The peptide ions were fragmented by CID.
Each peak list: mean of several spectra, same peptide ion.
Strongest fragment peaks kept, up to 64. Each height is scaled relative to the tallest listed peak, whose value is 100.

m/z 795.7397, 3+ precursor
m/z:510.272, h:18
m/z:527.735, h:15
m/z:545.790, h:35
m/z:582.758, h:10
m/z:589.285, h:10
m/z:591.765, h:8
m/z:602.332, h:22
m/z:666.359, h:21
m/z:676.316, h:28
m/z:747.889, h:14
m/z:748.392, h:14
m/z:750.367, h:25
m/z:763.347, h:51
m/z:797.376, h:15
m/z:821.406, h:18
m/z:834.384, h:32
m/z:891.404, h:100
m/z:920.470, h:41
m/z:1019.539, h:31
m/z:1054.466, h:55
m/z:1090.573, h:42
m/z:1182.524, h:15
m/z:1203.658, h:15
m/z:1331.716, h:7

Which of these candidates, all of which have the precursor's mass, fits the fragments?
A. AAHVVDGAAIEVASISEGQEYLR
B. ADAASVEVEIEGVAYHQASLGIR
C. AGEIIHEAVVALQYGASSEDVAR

AGEIIHEAVVALQYGASSEDVAR, labeled C.

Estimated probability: 99%
Peaks accounted for: y9 at 891.404, y10 at 1054.466, y7 at 763.347, b11 at 1090.573, b9 at 920.470, b11²⁺ at 545.790, y8 at 834.384, b10 at 1019.539, y6 at 676.316, b7 at 750.367, b12²⁺ at 602.332, b13²⁺ at 666.359, b10²⁺ at 510.272, b8 at 821.406, y10²⁺ at 527.735, b12 at 1203.658, y11 at 1182.524, b14²⁺ 13C at 748.392, b14²⁺ at 747.889, y5 at 589.285, y11-H2O²⁺ at 582.758, y11²⁺ at 591.765, b13 at 1331.716